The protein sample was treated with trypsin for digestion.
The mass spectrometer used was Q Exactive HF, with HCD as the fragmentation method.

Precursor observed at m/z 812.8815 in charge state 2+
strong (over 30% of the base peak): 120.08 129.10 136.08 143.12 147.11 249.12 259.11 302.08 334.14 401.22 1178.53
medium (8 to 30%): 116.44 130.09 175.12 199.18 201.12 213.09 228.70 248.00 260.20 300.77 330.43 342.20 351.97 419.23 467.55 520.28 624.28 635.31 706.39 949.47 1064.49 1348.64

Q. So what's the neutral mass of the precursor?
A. From (m/z − 1.00728) × 2 we get 1623.748 Da.

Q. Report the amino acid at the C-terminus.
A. Lysine, symbol K.

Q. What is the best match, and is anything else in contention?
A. EFGINDSNLDEMIK (secure)

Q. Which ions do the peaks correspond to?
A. y1 147.11 | y2 260.20 | y4 520.28 | y5 635.31 | y8 949.47 | y9 1064.49 | y10 1178.53 | y12 1348.64 | b3 334.14 | y1-H2O 129.10 | y1-NH3 130.09 | b2-H2O 259.11 | a2 249.12 | Imm-F 120.08

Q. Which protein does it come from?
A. Calcium-dependent protein kinase 12 (CPK12, Q42396), residues 426 to 439 (other genes whose proteins hold it: 3).

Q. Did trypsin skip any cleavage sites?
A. There are none.